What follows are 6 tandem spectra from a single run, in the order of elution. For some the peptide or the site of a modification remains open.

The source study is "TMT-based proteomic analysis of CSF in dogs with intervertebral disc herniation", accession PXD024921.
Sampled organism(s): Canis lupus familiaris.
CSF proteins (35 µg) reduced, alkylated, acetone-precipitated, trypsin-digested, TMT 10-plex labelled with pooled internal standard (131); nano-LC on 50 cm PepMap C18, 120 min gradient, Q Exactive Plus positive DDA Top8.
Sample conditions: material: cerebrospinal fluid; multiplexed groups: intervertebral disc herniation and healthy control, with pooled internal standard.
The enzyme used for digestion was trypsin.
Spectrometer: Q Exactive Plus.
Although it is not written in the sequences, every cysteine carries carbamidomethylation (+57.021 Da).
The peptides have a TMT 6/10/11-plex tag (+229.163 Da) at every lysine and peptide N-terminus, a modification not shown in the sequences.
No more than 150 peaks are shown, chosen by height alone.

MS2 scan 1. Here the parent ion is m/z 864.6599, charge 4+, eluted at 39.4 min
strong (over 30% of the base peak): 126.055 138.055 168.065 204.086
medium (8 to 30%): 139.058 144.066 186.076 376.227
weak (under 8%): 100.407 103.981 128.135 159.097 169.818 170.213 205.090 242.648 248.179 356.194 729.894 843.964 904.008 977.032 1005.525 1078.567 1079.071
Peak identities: nothing assigned
Leading candidate: no reliable match

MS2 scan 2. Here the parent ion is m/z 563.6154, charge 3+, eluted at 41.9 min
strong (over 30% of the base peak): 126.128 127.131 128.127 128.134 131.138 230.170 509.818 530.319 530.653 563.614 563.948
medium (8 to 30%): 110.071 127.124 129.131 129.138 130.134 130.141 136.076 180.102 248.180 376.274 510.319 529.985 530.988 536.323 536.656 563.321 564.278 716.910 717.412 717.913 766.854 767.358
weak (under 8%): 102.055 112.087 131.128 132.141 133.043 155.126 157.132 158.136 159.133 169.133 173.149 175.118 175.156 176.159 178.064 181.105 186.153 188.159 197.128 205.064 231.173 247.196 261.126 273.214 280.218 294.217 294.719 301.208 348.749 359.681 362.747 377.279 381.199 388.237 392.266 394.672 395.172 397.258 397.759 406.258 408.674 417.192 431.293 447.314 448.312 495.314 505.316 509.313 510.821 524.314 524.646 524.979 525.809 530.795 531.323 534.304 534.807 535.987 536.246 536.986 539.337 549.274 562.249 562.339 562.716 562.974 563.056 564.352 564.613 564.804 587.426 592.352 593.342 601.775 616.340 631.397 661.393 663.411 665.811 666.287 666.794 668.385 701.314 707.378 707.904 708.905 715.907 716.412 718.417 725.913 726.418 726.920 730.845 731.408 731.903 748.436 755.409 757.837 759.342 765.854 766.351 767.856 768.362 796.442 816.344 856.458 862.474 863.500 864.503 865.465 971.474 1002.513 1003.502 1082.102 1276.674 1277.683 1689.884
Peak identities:
* 376.27 = y(1)
* 505.32 = y(2)
* 592.35 = y(3)
* 755.41 = y(4)
* 856.46 = y(5)
* 971.47 = y(6)
* 359.68 = b(4)++
* 417.19 = b(5)++
* 701.31 = b(4)-NH3
* 816.34 = b(5)-NH3
* 408.67 = b(5)-NH3++
* 563.61 = prec+++
* 102.06 = imm. E
* 112.09 = imm. R-NH3
* 133.04 = imm. C(cam)
* 136.08 = imm. Y
* 230.17 = whole tag
* 126.13 = reporter
* 127.12 = reporter
* 127.13 = reporter
* 128.13 = reporter
* 128.13 = reporter
* 129.13 = reporter
* 129.14 = reporter
* 130.13 = reporter
* 130.14 = reporter
* 131.14 = reporter
* 132.14 = reporter isotope
* 231.17 = whole tag isotope
* 377.28 = y(1) isotope
* 563.95 = prec+++ isotope
* 564.28 = prec+++ 2nd isotope
* 564.61 = prec+++ 3rd isotope
Leading candidate: GCDRDTYSEK [probable]
Mass error: +0.1 ppm
Cleavages seen: 6 of 9
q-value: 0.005

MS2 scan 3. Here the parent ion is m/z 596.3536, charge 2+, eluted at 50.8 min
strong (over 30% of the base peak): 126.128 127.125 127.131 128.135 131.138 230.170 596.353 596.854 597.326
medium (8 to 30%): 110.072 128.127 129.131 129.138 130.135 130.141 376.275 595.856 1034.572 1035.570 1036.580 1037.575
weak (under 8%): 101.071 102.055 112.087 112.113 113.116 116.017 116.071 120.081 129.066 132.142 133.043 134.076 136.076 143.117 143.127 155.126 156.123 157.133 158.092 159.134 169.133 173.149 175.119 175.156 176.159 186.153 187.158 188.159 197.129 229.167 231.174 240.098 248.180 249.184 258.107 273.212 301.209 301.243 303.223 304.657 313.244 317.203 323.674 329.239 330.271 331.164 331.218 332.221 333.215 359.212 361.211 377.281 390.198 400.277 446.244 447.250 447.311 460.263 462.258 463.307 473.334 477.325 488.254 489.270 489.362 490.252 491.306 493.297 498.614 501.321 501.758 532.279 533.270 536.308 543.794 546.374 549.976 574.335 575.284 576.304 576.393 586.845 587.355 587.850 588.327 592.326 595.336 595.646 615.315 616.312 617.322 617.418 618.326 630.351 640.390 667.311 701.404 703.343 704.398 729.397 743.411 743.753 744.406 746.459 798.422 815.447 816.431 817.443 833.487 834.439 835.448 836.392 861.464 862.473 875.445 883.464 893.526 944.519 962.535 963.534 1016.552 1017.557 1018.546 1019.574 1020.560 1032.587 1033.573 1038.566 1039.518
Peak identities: nothing assigned
Leading candidate: none found

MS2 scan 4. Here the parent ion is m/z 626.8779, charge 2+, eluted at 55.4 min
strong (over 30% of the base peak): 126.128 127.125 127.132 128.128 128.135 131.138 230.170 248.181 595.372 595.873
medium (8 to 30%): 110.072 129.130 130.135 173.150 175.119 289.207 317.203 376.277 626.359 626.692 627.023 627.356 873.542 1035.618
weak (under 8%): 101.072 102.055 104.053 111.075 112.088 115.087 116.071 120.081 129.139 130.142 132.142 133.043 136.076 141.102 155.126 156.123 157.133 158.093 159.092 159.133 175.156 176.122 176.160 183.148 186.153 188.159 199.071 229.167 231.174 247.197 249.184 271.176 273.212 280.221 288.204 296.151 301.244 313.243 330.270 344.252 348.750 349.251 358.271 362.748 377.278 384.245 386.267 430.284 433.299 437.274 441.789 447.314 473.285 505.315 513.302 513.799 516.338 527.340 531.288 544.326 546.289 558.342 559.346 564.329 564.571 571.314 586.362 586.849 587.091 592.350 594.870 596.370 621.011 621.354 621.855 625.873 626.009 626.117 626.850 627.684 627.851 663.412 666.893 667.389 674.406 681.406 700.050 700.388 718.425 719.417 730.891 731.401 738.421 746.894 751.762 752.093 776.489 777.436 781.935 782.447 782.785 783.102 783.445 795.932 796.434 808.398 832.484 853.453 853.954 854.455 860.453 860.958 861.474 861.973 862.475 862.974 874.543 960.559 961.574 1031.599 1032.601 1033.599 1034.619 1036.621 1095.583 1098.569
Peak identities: nothing assigned
Leading candidate: no reliable match

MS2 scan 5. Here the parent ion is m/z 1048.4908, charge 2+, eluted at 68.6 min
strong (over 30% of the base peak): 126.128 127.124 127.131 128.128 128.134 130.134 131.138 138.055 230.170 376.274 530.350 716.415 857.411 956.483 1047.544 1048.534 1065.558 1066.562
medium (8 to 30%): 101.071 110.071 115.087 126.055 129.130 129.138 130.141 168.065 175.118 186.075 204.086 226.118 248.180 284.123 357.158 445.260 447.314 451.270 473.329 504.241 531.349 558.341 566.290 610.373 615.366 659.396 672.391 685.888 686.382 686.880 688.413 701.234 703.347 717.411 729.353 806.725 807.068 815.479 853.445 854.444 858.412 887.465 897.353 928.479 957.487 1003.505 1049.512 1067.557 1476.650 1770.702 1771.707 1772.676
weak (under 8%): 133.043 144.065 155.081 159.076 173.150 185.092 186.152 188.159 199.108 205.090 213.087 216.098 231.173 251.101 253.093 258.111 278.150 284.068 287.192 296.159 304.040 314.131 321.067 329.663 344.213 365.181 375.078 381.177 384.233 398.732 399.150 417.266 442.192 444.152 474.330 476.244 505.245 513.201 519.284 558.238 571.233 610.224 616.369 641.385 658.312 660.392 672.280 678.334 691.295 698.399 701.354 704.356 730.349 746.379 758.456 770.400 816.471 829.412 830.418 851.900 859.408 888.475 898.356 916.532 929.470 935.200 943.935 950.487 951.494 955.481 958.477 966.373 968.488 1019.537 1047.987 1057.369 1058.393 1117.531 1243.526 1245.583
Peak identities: nothing assigned
Leading candidate: no peptide assigned

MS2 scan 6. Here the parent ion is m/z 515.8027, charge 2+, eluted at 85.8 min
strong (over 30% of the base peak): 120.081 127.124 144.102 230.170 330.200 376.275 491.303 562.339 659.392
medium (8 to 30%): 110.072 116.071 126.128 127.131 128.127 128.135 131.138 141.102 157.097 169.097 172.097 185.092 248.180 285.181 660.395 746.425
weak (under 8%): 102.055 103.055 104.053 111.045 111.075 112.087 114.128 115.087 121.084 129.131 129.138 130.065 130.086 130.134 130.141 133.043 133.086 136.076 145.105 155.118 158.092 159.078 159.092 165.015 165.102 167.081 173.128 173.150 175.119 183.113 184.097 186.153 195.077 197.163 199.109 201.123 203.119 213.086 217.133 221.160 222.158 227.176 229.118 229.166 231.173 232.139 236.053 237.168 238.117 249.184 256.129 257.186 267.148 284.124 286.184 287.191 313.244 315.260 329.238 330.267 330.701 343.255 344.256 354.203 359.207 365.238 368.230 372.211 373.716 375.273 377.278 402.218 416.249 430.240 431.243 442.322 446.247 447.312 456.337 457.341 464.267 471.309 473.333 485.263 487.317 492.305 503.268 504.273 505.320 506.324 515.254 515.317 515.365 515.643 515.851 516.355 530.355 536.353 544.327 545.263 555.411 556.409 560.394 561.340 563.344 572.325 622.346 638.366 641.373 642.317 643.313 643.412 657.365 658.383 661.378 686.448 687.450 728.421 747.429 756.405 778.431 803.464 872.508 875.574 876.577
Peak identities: nothing assigned
Leading candidate: none found